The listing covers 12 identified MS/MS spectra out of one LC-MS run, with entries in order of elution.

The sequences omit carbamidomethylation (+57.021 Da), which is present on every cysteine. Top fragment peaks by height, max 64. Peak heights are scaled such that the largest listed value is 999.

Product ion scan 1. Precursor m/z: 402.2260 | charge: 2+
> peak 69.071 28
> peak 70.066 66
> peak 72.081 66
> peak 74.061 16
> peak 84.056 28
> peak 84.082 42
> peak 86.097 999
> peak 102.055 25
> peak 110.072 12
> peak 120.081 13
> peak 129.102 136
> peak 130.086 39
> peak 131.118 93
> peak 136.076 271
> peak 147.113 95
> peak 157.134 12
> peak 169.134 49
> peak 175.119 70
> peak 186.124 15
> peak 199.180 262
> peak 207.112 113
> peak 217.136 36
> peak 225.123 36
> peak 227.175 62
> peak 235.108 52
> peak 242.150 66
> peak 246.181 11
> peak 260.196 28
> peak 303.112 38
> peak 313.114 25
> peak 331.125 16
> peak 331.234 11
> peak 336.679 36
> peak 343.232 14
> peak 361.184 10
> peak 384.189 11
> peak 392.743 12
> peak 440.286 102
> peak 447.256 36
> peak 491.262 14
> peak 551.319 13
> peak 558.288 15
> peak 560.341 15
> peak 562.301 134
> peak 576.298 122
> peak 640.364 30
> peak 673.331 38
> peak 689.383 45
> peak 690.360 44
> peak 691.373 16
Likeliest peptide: IQACALK (firm, 99%)
Calculated mass: 802.4371 Da
Bond coverage: 6 of 6
Species: Psylliodes chrysocephalus
Observed mass: 802.437 Da
Stretches of unproven order: none
Peak assignments: imm(L/I) (86.097), y1-H2O (129.102), y5 (562.301), y1 (147.113), b2 (242.150), y6 (690.360), imm(K-NH3) (84.082), y1-NH3 (130.086), int ACA (303.112), y6-NH3 (673.331), b2-NH3 (225.123), y2 (260.196), y4 (491.262), y3 (331.234)

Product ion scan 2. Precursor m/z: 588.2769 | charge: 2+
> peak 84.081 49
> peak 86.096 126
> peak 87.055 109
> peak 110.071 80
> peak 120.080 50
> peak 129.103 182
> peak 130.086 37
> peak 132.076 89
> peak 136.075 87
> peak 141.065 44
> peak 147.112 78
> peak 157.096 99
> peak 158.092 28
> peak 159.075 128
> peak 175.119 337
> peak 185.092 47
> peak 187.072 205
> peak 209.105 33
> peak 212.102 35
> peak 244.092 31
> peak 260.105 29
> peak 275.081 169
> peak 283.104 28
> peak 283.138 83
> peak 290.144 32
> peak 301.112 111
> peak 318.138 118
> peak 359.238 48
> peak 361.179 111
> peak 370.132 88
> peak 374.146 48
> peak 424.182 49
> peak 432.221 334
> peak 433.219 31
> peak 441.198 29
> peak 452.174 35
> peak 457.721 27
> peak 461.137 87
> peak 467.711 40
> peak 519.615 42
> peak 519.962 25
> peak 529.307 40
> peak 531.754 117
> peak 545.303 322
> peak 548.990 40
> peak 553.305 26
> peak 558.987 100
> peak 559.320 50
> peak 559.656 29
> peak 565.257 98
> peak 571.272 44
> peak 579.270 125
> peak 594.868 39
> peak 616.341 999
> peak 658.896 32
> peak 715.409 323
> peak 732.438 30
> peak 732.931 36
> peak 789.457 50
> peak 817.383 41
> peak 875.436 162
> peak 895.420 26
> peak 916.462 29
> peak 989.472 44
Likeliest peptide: GENCVAIAADR (firm, 99%)
Calculated mass: 1174.5401 Da
Bond coverage: 9 of 10
Species: Psylliodes chrysocephalus
Observed mass: 1174.539 Da
Stretches of unproven order: G1-E2
Peak assignments: y6 (616.341), y1 (175.119), y4 (432.221), y7 (715.409), y5 (545.303), b2 (187.072), int NC (275.081), y8 (875.436), a2 (159.075), imm(L/I) (86.096), p-H2O(2+) (579.270), y3 (361.179), b3 (301.112), imm(N) (87.055), b4 (461.137), int NCV (374.146), y9 (989.472), y2 (290.144), int EN (244.092), int CV (260.105), b3-H2O (283.104), y1-NH3 (158.092)

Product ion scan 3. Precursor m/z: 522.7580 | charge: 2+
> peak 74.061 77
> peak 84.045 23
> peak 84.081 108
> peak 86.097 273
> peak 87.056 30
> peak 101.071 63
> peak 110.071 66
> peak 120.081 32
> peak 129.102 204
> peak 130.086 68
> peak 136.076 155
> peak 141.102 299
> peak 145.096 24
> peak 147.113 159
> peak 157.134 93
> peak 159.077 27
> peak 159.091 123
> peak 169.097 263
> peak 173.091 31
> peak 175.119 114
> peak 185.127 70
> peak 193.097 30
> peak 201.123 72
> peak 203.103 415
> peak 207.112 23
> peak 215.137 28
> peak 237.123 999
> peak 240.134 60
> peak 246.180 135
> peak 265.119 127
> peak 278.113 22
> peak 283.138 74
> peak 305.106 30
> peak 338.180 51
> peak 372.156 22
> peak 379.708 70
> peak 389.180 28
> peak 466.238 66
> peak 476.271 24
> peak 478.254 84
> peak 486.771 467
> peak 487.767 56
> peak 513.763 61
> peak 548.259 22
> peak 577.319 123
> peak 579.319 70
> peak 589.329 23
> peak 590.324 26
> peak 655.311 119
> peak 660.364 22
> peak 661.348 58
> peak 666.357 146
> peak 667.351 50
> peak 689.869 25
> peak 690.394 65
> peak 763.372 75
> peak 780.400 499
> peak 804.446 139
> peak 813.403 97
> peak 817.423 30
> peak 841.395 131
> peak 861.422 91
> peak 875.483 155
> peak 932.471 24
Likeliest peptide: TYNSLQYR (firm, 99%)
Calculated mass: 1043.5036 Da
Bond coverage: 6 of 7
Species: Psylliodes chrysocephalus
Observed mass: 1043.501 Da
Stretches of unproven order: T1-Y2
Peak assignments: a2 (237.123), y6 (780.400), imm(L/I) (86.097), imm(Y) (136.076), y5 (666.357), b2 (265.119), y1 (175.119), a1 (74.061), y6-NH3 (763.372), y4 (579.319), y3 (466.238), imm(Q) (101.071), y2 (338.180), imm(N) (87.056), imm(Q-NH3) (84.045)

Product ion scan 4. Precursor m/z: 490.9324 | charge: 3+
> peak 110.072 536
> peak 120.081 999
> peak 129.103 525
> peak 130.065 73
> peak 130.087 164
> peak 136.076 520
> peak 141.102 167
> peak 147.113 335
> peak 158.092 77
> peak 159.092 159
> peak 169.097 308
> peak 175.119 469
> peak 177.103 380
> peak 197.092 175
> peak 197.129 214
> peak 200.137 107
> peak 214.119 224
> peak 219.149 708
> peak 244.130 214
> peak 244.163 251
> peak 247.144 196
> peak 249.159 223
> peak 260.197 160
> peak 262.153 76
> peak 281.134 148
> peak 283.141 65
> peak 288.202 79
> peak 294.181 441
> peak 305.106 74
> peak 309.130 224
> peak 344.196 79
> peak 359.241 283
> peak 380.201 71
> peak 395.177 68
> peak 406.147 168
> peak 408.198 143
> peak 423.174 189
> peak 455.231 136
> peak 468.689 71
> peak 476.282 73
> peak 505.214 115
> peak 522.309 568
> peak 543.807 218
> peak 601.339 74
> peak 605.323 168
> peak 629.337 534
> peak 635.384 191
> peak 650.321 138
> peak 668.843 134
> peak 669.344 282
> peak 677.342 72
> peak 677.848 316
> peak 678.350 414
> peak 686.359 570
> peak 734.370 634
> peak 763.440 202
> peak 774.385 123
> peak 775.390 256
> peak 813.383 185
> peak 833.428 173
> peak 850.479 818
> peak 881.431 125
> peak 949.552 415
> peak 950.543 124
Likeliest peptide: VNGGGHVSQIYAIR (firm, 99%)
Calculated mass: 1469.7739 Da
Bond coverage: 11 of 13
Species: Psylliodes chrysocephalus
Observed mass: 1469.775 Da
Stretches of unproven order: none
Peak assignments: y7 (850.479), y13(2+) (686.359), y4 (522.309), imm(H) (110.072), y12(2+) (629.337), imm(Y) (136.076), y1 (175.119), y8 (949.552), y13-NH3(2+)+i (678.350), y13-NH3(2+) (677.848), y3 (359.241), int GGGH (309.130), b2 (214.119), y9(2+) (543.807), y6 (763.440), y5 (635.384), b2-NH3 (197.092), b6-NH3 (505.214), y2 (288.202), y1-NH3 (158.092)

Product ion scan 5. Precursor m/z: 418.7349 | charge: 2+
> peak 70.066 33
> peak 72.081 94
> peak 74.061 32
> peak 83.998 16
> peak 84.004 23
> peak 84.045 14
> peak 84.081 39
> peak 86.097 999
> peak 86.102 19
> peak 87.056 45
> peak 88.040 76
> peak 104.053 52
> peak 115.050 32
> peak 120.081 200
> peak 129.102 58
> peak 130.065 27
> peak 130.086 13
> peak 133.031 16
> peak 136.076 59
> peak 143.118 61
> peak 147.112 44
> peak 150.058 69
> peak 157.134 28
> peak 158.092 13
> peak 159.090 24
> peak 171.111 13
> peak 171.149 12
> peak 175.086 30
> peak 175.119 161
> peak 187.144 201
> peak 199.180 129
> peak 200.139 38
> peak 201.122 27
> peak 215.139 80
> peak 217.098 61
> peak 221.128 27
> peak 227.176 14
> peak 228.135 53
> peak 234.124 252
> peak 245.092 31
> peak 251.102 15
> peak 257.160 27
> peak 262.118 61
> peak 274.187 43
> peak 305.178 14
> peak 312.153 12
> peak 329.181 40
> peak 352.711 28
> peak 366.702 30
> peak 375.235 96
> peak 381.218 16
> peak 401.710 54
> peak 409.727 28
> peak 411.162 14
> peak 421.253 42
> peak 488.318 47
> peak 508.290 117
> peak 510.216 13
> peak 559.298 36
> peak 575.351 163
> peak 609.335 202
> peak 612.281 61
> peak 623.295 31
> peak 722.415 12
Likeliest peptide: NFSITVR (firm, 99%)
Calculated mass: 835.4552 Da
Bond coverage: 6 of 6
Species: Psylliodes chrysocephalus
Observed mass: 835.455 Da
Stretches of unproven order: none
Peak assignments: imm(L/I) (86.097), a2 (234.124), int IT-CO (187.144), imm(F) (120.081), y5 (575.351), y1 (175.119), y3 (375.235), imm(V) (72.081), int IT (215.139), b2 (262.118), y4 (488.318), a1 (87.056), y2 (274.187), imm(T) (74.061), b2-NH3 (245.092), p-H2O(2+) (409.727), y6-H2O(2+) (352.711), int SI (201.122), y2-NH3 (257.160), y1-NH3 (158.092), y6 (722.415)

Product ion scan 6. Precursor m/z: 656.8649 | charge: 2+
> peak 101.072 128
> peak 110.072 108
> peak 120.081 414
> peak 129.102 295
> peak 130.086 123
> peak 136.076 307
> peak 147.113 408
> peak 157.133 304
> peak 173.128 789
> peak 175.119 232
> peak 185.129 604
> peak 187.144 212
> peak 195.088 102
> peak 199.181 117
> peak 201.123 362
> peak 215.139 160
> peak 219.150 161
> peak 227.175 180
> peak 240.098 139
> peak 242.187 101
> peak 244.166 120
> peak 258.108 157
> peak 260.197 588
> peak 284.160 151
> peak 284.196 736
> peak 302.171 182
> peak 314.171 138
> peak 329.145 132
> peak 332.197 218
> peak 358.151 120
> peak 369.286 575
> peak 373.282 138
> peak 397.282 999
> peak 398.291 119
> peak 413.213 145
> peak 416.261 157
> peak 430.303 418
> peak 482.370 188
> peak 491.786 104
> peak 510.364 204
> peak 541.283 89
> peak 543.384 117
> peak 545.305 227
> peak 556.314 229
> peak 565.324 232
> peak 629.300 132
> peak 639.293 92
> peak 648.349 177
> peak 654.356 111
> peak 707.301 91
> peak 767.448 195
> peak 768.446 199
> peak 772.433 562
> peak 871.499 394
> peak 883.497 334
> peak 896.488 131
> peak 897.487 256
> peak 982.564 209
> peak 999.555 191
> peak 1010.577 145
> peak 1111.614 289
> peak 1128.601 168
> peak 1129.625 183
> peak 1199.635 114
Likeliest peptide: IAEQVNLEIQR (firm, 99%)
Calculated mass: 1311.7147 Da
Bond coverage: 8 of 10
Species: Psylliodes chrysocephalus
Observed mass: 1311.715 Da
Stretches of unproven order: N6-L7, I9-Q10
Peak assignments: b2 (185.129), y6 (772.433), y7 (871.499), a2 (157.133), y1 (175.119), y4 (545.305), y8 (999.555), p-NH3(2+) (648.349), y9 (1128.601), y3 (416.261), b3 (314.171), int AEQ (329.145), imm(Q) (101.072), y10 (1199.635)
Likely co-fragmented peptide: SITLELIQHEK (2+, m/z 655.87): y1 (147.113), b2 (201.123), b3 (302.171), y3 (413.213), y5 (654.356), y7 (896.488)

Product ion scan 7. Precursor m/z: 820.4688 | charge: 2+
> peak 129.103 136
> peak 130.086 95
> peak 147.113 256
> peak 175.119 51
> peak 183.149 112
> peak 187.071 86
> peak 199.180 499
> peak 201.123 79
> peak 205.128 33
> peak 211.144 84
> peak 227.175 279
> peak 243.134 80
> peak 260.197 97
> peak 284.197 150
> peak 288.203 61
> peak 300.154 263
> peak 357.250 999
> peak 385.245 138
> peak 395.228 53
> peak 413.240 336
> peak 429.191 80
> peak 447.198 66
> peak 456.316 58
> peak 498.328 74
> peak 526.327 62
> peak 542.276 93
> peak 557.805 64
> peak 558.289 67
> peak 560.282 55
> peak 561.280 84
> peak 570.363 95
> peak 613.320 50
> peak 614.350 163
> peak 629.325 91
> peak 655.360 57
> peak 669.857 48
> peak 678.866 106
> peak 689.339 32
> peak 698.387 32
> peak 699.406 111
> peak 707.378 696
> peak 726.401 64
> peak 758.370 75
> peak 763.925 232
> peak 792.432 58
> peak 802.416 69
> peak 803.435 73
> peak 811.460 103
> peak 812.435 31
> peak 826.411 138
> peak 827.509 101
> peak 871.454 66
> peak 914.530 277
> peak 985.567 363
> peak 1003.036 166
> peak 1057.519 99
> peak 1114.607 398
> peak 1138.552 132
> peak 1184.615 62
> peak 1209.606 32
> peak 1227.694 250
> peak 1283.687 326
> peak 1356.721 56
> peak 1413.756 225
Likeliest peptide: LLGELEASKENVPIK (firm, 99%)
Calculated mass: 1638.9192 Da
Bond coverage: 13 of 14
Species: Psylliodes chrysocephalus
Observed mass: 1638.923 Da
Stretches of unproven order: S8-K9
Peak assignments: y3 (357.250), y13(2+) (707.378), a2 (199.180), y10 (1114.607), y9 (985.567), b4 (413.240), b12 (1283.687), b2 (227.175), y8 (914.530), int LGE (300.154), y1 (147.113), y11 (1227.694), y14(2+) (763.925), y13 (1413.756), y11(2+) (614.350), b3 (284.197), a4 (385.245), y1-H2O (129.103), int PI-CO (183.149), y6 (699.406), y12(2+) (678.866), p-H2O(2+) (811.460), y2 (260.197), y5 (570.363), y1-NH3 (130.086), int GE (187.071), int PI (211.144), int EL (243.134), a5 (498.328), b7 (726.401), y10(2+) (557.805), b11 (1184.615), b5 (526.327), y4 (456.316), b6 (655.360), y12 (1356.721), b4-H2O (395.228)

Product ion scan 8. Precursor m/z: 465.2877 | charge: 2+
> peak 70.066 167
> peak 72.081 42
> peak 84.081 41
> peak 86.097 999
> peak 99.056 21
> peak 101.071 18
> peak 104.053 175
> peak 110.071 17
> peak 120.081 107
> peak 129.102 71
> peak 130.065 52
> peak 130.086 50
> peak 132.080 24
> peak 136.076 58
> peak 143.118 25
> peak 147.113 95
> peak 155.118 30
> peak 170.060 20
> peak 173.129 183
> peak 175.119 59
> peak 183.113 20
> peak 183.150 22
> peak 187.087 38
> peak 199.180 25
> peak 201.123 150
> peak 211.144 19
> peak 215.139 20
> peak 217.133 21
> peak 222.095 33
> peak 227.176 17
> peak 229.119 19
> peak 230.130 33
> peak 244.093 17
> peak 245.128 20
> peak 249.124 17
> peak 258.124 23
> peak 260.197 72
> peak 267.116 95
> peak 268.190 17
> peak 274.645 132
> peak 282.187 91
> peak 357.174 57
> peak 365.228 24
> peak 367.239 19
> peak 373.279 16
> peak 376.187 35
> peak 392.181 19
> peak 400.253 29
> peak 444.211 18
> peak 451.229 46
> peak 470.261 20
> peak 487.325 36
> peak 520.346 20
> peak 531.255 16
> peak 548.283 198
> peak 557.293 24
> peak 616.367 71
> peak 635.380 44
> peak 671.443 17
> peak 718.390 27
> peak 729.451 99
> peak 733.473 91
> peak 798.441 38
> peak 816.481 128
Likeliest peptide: LSIENILK (good, 95%)
Calculated mass: 928.5593 Da
Bond coverage: 7 of 7
Observed mass: 928.561 Da
Stretches of unproven order: none
Peak assignments: imm(L/I) (86.097), a2 (173.129), b2 (201.123), y7 (816.481), y6 (729.451), y1 (147.113), y2 (260.197), y1-H2O (129.102), y5 (616.367), int IEN (357.174), y1-NH3 (130.086), imm(K-NH3) (84.081), y4 (487.325), int IL-CO (199.180), y6(2+) (365.228), b5 (557.293), b2-H2O (183.113), int IENI (470.261), int SIEN (444.211), int EN (244.093), int IL (227.176), y3 (373.279)
Likely co-fragmented peptide: VRPLPIGIPFER (3+, m/z 465.28): y1 (175.119), y3 (451.229), y4 (548.283), y6 (718.390), b7 (733.473)

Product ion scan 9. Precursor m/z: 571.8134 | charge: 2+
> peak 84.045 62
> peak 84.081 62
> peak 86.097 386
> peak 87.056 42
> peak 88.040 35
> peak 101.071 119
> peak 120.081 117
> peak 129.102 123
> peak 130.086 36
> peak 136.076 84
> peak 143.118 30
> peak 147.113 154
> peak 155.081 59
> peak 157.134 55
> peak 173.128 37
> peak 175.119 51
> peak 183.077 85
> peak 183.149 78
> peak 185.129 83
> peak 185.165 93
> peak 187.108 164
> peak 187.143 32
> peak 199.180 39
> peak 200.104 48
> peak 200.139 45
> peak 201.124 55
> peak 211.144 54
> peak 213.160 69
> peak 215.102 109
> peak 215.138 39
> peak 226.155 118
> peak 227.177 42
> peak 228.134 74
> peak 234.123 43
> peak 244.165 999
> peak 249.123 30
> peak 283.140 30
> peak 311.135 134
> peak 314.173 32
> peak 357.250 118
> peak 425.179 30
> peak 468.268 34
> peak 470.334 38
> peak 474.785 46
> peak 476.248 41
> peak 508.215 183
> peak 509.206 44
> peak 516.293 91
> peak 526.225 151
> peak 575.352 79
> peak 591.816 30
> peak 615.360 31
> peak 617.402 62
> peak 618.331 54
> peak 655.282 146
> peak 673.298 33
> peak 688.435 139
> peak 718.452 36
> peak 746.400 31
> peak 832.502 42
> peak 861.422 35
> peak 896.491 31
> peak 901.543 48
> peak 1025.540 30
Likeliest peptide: [Gln->pyro-Glu]-QAQNTFLIPK (firm, 99%)
Calculated mass: 1141.6132 Da
Bond coverage: 9 of 9
Species: Psylliodes chrysocephalus
Observed mass: 1141.612 Da
Stretches of unproven order: none
Peak assignments: y2 (244.165), imm(L/I) (86.097), b5-H2O (508.215), y1 (147.113), b5 (526.225), b6-H2O (655.282), b3 (311.135), y1-H2O (129.102), imm(Q) (101.071), y2-H2O (226.155), y3 (357.250), imm(F) (120.081), y9(2+) (516.293), b2 (183.077), int IP-CO (183.149), imm(K-NH3) (84.081), a1 (84.045), y5 (617.402), a2 (155.081), int IP (211.144), int AQ (200.104), imm(N) (87.056), int LI (227.177), int NTFL (476.248), int LI-CO (199.180), y4 (470.334), y6 (718.452), y1-NH3 (130.086), b6 (673.298), a3 (283.140), int TF (249.123), b4 (425.179)

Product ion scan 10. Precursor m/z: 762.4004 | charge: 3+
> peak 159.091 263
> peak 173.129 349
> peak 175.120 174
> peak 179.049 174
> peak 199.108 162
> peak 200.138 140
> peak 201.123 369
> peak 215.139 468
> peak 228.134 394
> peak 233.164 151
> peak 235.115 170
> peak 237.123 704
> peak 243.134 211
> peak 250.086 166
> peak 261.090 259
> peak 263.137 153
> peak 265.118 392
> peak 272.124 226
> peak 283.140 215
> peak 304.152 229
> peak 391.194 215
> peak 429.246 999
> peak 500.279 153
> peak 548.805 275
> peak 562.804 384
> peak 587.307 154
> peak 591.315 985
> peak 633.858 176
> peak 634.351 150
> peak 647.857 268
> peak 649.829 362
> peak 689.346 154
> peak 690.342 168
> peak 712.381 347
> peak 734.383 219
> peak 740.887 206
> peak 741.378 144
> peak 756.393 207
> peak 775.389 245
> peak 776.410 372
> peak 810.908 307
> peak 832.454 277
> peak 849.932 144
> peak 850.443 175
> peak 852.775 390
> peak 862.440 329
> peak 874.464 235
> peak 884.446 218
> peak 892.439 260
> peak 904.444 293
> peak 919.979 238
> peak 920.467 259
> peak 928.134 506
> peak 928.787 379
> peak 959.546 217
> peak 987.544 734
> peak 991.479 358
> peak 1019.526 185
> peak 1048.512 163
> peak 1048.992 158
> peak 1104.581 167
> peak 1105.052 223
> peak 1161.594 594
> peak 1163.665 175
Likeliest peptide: WRFPSLSLHGIEGAFSAPGQK (firm, 99%)
Calculated mass: 2284.1753 Da
Bond coverage: 12 of 20
Species: Psylliodes chrysocephalus
Observed mass: 2284.179 Da
Stretches of unproven order: W1-P4, S5-S7, P18-K21
Peak assignments: y4 (429.246), b10(2+) (591.315), b8 (987.544), y12 (1161.594), int IE-CO (215.139), b9(2+) (562.804), b14(2+) (776.410), int SL (201.123), y13(2+) (649.829), y10 (991.479), int SL-CO (173.129), b12(2+) (712.381), y9 (862.440), b11(2+) (647.857), imm(W) (159.091), b17-NH3(2+) (920.467), b17-H2O(2+) (919.979), b7 (874.464), y7 (734.383), b16-H2O(2+) (884.446), a8 (959.546), int PGQ (283.140), int IE (243.134), p-H2O(3+) (756.393), b13(2+) (740.887), y11 (1104.581), b4 (587.307), y5 (500.279), b15(2+) (849.932), y15-NH3(2+) (741.378)

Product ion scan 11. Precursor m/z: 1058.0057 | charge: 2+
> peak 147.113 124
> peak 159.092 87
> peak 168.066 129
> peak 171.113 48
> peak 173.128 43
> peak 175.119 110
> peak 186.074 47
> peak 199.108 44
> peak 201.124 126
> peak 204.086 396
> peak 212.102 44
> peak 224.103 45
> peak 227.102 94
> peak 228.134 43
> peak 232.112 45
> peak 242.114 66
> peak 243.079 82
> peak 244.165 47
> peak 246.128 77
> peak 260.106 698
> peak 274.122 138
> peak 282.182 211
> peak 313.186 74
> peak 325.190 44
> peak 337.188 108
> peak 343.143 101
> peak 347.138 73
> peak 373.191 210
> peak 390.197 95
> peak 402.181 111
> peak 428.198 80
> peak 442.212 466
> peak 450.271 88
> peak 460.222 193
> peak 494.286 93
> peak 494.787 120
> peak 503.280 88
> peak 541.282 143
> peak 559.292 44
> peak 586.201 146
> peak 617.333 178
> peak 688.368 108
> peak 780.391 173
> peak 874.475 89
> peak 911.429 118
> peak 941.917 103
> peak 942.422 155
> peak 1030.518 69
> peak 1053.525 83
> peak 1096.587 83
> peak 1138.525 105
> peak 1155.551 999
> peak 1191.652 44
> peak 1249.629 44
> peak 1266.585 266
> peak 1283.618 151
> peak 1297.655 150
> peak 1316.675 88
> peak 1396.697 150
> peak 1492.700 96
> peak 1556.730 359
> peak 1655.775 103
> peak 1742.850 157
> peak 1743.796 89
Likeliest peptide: VCISVCLQPFMYNLNEK (firm, 99%)
Calculated mass: 2113.9999 Da
Bond coverage: 13 of 16
Species: Psylliodes chrysocephalus
Observed mass: 2113.997 Da
Stretches of unproven order: V1-C2, P9-F10, N15-E16
Peak assignments: y9 (1155.551), b2 (260.106), b4-H2O (442.212), y12 (1556.730), y10-NH3 (1266.585), b3 (373.191), b4 (460.222), y5 (617.333), y6 (780.391), y14 (1742.850), y10 (1283.618), y11 (1396.697), b5-H2O (541.282), int CI (274.122), int IS (201.124), y1 (147.113), y7 (911.429), int CLQ (402.181), y9-NH3 (1138.525), y13 (1655.775), y3 (390.197), y4 (503.280), int CI-CO (246.128), int SVC (347.138), a2 (232.112), b5 (559.292), int IS-CO (173.128), int NL (228.134)

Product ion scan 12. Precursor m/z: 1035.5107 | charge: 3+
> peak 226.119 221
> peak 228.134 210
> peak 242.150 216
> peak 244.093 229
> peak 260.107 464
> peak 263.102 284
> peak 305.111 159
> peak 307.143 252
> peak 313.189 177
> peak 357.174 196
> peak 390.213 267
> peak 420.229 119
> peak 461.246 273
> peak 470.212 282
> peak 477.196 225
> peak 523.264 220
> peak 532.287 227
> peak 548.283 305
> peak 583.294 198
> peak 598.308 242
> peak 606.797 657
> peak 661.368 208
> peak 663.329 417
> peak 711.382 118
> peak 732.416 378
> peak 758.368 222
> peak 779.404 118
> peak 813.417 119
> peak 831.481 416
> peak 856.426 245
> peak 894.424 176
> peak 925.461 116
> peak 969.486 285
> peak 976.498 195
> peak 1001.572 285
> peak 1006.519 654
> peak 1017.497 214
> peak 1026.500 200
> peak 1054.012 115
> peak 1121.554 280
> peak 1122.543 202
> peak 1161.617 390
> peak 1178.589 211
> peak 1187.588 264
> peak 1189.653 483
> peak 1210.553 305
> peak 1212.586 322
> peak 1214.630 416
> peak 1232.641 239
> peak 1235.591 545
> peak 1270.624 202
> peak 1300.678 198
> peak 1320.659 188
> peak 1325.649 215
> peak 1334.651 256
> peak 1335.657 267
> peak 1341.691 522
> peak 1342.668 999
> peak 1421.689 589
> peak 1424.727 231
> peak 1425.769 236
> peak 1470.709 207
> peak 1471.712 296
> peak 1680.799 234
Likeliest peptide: ADELKQQGVNEIVCVSVNDPFVMAAWGK (firm, 99%)
Calculated mass: 3103.5107 Da
Bond coverage: 14 of 27
Species: Psylliodes chrysocephalus
Observed mass: 3103.510 Da
Stretches of unproven order: A1-Q7, G8-V9, N10-E11, C14-V15, P20-V22, W26-K28
Peak assignments: b11(2+) (606.797), y9 (1006.519), y13 (1421.689), y11 (1235.591), y6 (663.329), b11 (1212.586), b9 (969.486), y10 (1121.554), y4 (461.246), y12+i (1335.657), y3 (390.213), y12 (1334.651), y15 (1680.799), b13 (1424.727), y5 (532.287), b12 (1325.649), b27-H2O(2+) (1470.709), b7 (813.417)

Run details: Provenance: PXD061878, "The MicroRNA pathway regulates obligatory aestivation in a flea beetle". The analysed material came from Psylliodes chrysocephalus. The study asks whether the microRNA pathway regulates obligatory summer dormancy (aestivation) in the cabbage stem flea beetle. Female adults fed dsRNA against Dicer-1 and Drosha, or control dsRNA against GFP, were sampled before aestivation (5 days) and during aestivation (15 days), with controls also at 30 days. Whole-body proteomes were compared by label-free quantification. The sample: material: whole body, adult females (pool of 4). Enzyme: trypsin. These are HCD spectra acquired on Q Exactive.